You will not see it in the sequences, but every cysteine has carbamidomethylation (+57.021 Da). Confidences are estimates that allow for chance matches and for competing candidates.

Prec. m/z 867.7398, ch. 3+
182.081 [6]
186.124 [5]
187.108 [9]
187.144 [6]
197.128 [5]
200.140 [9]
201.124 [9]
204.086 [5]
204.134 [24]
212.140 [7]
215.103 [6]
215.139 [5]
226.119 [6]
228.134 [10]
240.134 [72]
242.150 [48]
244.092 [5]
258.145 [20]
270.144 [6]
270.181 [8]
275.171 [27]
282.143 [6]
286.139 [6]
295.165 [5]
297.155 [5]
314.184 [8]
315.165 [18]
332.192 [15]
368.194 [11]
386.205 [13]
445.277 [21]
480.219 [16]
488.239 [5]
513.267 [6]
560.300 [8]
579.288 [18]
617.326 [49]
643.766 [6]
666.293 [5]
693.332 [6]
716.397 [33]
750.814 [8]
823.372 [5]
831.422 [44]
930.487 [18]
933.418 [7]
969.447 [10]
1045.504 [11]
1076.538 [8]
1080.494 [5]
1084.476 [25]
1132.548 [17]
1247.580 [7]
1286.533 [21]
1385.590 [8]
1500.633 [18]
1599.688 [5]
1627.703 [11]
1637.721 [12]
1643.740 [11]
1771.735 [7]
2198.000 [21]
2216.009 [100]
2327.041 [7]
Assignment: unidentified

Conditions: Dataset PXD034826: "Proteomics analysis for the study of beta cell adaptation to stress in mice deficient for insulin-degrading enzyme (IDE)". The biological material was derived from Mus musculus. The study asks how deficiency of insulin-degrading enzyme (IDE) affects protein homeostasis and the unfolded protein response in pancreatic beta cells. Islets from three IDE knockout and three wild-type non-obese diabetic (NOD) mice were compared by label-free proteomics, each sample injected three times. Experimental condition: strain: NOD; material: pancreatic islets. Proteolytic enzyme: trypsin. Tandem mass spectra were obtained on timsTOF. The software merged each recognised isotope cluster into one peak at charge 1.